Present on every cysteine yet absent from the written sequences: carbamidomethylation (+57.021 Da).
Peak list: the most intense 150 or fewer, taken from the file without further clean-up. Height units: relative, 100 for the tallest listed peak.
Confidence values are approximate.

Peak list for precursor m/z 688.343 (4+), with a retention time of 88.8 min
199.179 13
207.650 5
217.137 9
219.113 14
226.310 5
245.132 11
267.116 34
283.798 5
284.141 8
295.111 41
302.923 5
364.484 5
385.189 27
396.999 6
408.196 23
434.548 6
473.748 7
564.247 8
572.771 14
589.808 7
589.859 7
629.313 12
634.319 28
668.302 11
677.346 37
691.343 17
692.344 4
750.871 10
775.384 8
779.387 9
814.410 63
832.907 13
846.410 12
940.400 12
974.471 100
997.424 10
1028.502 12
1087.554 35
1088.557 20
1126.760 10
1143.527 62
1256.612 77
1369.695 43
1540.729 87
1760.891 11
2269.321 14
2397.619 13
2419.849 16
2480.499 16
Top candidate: KYADGVGPWIYMLIDDVHSSADAVK
Confidence: fairly confident, 90%
Mods: none
Molecular formula: C125H188N30O38S
Monoisotopic mass: 2749.3422 Da
Explained intensity: 62%
Backbone bonds with an ion: 11 of 24
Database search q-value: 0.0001
Measured neutral mass: 2749.343 Da
Peaks accounted for: y7 (677.346) | y8 (814.410) | y10 (1028.502) | y11 (1143.527) | y12 (1256.612) | y13 (1369.695) | y14++ (750.871) | b6 (634.319) | b7 (691.343) | b9 (974.471) | b10 (1087.554) | int. ML-CO (217.137) | int. ML (245.132) | int. YM-CO (267.116) | int. PW (284.141) | int. YM (295.111) | int. IYM (408.196) | b7 isotope (692.344) | b10 isotope (1088.557)

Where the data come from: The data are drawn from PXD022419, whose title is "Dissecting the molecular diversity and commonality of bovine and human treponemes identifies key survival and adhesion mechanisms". Experimental condition: organism: Treponema phagedenis; material: cell pellet. enzyme=trypsin. Spectrometer: Q Exactive.